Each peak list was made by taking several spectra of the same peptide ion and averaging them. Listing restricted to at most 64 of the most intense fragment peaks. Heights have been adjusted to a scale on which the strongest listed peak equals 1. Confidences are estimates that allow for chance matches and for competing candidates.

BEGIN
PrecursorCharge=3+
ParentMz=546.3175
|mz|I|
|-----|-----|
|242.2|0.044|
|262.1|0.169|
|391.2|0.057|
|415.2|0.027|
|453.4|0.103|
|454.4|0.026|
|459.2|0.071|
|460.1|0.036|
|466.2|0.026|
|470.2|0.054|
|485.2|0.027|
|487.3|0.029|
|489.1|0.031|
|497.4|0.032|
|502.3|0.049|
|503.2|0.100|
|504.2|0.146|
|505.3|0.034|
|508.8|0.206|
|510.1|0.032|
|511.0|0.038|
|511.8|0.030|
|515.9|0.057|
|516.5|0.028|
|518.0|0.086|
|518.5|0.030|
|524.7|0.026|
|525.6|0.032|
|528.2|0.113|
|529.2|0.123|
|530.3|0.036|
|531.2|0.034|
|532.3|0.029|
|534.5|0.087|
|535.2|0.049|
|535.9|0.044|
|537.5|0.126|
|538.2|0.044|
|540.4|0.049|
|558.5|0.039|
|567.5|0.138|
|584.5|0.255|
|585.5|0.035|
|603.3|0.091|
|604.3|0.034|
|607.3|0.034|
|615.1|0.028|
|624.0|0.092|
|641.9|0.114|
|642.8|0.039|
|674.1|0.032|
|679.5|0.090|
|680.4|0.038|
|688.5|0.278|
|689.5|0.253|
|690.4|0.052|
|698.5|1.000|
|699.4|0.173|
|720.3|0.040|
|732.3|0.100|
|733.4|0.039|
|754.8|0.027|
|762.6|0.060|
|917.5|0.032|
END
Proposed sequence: LKLDHLGKEVLESR [99%]
Molecular formula: C72H125N21O22 | Calculated mass: 1635.9308 Da | Share of listed intensity explained: 60% | Bond coverage: 10 of 13 | Organism: Escherichia coli
Assignments:
- 262.1: y(2)
- 391.2: y(3)
- 504.2: y(4)
- 603.3: y(5)
- 732.3: y(6)
- 917.5: y(8)
- 515.9: y(9)(2+)
- 584.5: y(10)(2+)
- 641.9: y(11)(2+)
- 698.5: y(12)(2+)
- 242.2: b(2)
- 470.2: b(4)
- 607.3: b(5)
- 720.3: b(6)
- 453.4: b(8)(2+)
- 518.0: b(9)(2+)
- 567.5: b(10)(2+)
- 624.0: b(11)(2+)
- 688.5: b(12)(2+)
- 679.5: b(12)-H2O(2+)
- 508.8: b(9)-H2O(2+) or y(13)(3+)
- 505.3: y(4) iso1
- 604.3: y(5) iso1
- 733.4: y(6) iso1

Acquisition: Organism(s): Escherichia coli. Fragmentation: CID. Fragment m/z values are accurate only to about 0.5.